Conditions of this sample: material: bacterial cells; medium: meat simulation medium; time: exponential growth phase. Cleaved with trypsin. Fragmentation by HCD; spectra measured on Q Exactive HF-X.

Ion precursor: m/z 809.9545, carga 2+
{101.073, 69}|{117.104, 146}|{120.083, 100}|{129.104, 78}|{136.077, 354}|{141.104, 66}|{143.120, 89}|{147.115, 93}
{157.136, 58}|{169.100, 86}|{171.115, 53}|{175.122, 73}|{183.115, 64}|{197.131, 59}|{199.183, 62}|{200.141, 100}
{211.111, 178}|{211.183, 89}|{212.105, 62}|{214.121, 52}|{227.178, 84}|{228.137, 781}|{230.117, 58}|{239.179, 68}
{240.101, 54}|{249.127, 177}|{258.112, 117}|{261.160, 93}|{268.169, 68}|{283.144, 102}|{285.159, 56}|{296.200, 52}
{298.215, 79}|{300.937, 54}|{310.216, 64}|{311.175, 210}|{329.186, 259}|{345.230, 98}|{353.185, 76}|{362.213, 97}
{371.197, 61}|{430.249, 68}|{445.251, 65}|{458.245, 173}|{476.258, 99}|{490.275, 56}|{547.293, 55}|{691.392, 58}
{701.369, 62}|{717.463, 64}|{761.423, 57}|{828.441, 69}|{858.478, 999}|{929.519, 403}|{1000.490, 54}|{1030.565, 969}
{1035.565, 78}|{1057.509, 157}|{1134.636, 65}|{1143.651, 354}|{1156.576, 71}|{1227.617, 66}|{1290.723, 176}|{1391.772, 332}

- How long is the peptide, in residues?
  15 residues in total.

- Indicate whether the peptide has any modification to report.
  No.

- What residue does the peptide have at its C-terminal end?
  Arginine, written R.

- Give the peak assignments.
  y1 = 175.12, y3 = 345.23, y5 = 547.29, y9 = 929.52, y10 = 1030.57, y11 = 1143.65, y12 = 1290.72, y13 = 1391.77, b2 = 228.14, b3 = 329.19, b4 = 476.26, b7 = 761.42, b8 = 858.48, b2-NH3 = 211.11, b3-H2O = 311.18, b4-H2O = 458.25, a2 = 200.14, internal-AP-CO = 141.10, internal-VA-CO = 143.12, internal-AP = 169.10, internal-VA = 171.12, internal-QT-H2O = 212.11, internal-QT = 230.12, internal-TF = 249.13, internal-TFI = 362.21, internal-TAPT = 371.20, internal-QTFI = 490.28, Q immonium = 101.07, F immonium = 120.08

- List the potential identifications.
  * VQTFITAPTLSDVAR: confident

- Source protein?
  DNA replication and repair protein RecF (recF, A0AB35FZG3, Leuconostoc gelidum), residues 338 to 352; it is shared, with other genes numbering 1.

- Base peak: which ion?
  m/z 858.478 is due to b8, that is, the first 8 residues (VQTFITAP), charge 1+.

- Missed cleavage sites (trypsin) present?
  None.